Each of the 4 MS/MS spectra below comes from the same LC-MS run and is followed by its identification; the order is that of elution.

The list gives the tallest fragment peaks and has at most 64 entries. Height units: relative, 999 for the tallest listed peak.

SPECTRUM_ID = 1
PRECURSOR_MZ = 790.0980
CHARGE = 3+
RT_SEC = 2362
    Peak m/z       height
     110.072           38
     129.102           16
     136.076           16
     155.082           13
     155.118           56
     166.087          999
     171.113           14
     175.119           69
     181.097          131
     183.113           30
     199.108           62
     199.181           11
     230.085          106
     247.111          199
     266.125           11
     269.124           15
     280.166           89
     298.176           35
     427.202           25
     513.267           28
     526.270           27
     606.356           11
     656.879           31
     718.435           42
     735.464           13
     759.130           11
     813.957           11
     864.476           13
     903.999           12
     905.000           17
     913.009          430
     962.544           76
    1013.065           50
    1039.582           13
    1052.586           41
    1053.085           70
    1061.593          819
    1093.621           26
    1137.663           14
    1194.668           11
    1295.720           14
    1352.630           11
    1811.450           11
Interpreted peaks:
| m/z | ion |
|---|---|
| 175.119 | y1 |
| 735.464 | y6 |
| 606.356 | y11^2+ |
| 656.879 | y12^2+ |
| 813.957 | y15^2+ |
| 864.476 | y16^2+ |
| 913.009 | y17^2+ |
| 962.544 | y18^2+ |
| 1013.065 | y19^2+ |
| 1061.593 | y20^2+ |
| 247.111 | b2 |
| 718.435 | y6-NH3 |
| 1137.663 | y10-NH3 |
| 1194.668 | y11-NH3 |
| 1295.720 | y12-NH3 |
| 903.999 | y17-H2O^2+ |
| 1052.586 | y20-H2O^2+ |
| 1053.085 | y20-NH3^2+ |
| 183.113 | b2-CH4SO |
| 280.166 | b3-CH4SO |
| 427.202 | b4-H2O |
| 526.270 | b5-H2O |
| 155.082 | internal-GP |
| 171.113 | internal-PT-CO |
| 181.097 | internal-PT-H2O |
| 199.108 | internal-PT |
| 298.176 | internal-PTV |
| 513.267 | internal-PTSQV |
Interpretation: VM[Oxidation]PTVPTSQVTGPPPQPPPIRR
Confidence: 0.90
Monoisotopic mass: 2367.2733 Da; Precursor mass error: -0.5 ppm; Cleavages seen: 10 of 21

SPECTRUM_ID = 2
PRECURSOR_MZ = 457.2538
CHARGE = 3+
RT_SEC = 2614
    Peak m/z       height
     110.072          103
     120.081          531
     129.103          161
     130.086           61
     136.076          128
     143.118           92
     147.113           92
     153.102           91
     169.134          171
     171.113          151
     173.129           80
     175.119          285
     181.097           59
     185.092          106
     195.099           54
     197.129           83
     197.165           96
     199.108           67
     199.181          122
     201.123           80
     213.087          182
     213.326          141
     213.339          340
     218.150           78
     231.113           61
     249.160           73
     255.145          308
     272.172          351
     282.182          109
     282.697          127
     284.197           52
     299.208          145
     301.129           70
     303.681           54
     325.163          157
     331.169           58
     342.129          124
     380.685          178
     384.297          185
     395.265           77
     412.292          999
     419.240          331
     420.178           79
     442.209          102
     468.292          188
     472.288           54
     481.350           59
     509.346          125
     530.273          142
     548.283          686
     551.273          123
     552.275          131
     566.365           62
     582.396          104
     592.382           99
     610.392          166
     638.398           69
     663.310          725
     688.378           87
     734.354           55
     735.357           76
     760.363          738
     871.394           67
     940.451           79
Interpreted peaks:
| m/z | ion |
|---|---|
| 175.119 | y1 |
| 272.172 | y2 |
| 419.240 | y3 |
| 548.283 | y4 |
| 663.310 | y5 |
| 760.363 | y6 |
| 380.685 | y6^2+ |
| 299.208 | b3 |
| 412.292 | b4 |
| 509.346 | b5 |
| 610.392 | b6 |
| 255.145 | y2-NH3 |
| 530.273 | y4-H2O |
| 940.451 | y8-H2O |
| 282.182 | b3-NH3 |
| 395.265 | b4-NH3 |
| 592.382 | b6-H2O |
| 384.297 | a4 |
| 481.350 | a5 |
| 582.396 | a6 |
| 143.118 | internal-GL-CO |
| 171.113 | internal-GL |
| 181.097 | internal-PT-H2O |
| 185.092 | internal-PD-CO |
| 199.108 | internal-PT |
| 213.087 | internal-PD |
| 284.197 | internal-GLL |
| 342.129 | internal-PDE |
| 120.081 | imm(F) |
Interpretation: KGLLPTPDEFPR
Confidence: 0.99
Monoisotopic mass: 1368.7402 Da; Precursor mass error: -0.4 ppm; Cleavages seen: 9 of 11

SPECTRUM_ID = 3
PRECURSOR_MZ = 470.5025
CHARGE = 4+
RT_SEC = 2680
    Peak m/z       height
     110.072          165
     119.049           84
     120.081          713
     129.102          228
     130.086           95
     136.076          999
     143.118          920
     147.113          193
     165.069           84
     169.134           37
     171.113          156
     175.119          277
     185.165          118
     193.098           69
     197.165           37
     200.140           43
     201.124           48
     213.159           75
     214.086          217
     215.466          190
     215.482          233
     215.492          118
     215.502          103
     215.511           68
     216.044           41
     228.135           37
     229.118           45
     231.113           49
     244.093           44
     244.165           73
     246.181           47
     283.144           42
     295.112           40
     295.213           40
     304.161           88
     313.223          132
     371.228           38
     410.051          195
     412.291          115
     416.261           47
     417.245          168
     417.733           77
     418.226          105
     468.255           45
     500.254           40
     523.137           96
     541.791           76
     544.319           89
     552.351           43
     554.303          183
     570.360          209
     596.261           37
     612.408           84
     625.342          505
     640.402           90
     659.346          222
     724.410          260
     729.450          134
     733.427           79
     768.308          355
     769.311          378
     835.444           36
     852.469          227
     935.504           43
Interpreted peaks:
| m/z | ion |
|---|---|
| 175.119 | y1 |
| 304.161 | y2 |
| 417.245 | y3 |
| 554.303 | y4 |
| 625.342 | y5 |
| 724.410 | y6 |
| 852.469 | y7 |
| 500.254 | y8^2+ |
| 200.140 | b2 |
| 313.223 | b3 |
| 412.291 | b4 |
| 570.360 | b6 |
| 733.427 | b7 |
| 835.444 | y7-NH3 |
| 417.733 | y7-H2O^2+ |
| 418.226 | y7-NH3^2+ |
| 935.504 | y8-CH4SO |
| 468.255 | y8-CH4SO^2+ |
| 295.213 | b3-H2O |
| 552.351 | b6-H2O |
| 143.118 | internal-VA-CO |
| 171.113 | internal-VA |
| 185.165 | internal-LV-CO |
| 201.124 | internal-VT |
| 213.159 | internal-LV |
| 228.135 | internal-QV |
| 295.112 | internal-FM[Oxidation] |
| 371.228 | internal-LVTG |
| 110.072 | imm(H) |
| 120.081 | imm(F) |
| 136.076 | imm(Y) |
Interpretation: KALVTGYFM[Oxidation]QVAHLER
Confidence: 0.99
Monoisotopic mass: 1877.9822 Da; Precursor mass error: -0.7 ppm; Cleavages seen: 13 of 15

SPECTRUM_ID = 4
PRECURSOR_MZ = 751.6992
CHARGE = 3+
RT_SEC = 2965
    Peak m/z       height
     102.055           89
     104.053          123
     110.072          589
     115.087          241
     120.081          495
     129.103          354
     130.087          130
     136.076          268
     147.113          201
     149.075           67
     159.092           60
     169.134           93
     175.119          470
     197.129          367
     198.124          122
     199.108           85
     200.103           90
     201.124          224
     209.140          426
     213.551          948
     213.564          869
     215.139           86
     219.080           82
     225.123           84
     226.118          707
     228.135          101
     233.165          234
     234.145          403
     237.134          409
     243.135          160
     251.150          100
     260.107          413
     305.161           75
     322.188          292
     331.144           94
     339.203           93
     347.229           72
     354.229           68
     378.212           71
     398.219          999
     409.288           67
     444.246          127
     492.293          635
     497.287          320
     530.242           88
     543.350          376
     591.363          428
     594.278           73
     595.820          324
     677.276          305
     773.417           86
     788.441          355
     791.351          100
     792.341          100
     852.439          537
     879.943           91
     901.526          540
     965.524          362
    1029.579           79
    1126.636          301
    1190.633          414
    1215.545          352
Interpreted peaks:
| m/z | ion |
|---|---|
| 175.119 | y1 |
| 322.188 | y2 |
| 492.293 | y4 |
| 591.363 | y5 |
| 852.439 | y7 |
| 965.524 | y8 |
| 1190.633 | y10 |
| 595.820 | y10^2+ |
| 260.107 | b2 |
| 331.144 | b3 |
| 530.242 | b5 |
| 677.276 | b6 |
| 305.161 | y2-NH3 |
| 788.441 | y7-CH4SO |
| 901.526 | y8-CH4SO |
| 1029.579 | y9-CH4SO |
| 1126.636 | y10-CH4SO |
| 339.203 | internal-PQL |
| 102.055 | imm(E) |
| 104.053 | imm(M) |
| 120.081 | imm(F) |
Interpretation: MQAQAM[Oxidation]LEGSPQLNM[Oxidation]VGLFR
Confidence: 0.99
Monoisotopic mass: 2252.0752 Da; Precursor mass error: +0.3 ppm; Cleavages seen: 11 of 19

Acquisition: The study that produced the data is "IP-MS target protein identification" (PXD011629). Experimental condition: material: SDS-PAGE gel band of immunoprecipitate; treatment: immunoprecipitation with monoclonal antibody; extract: antibody pull-down, in-gel digest. Enzyme used for proteolysis: trypsin. Tandem mass spectra were obtained by HCD.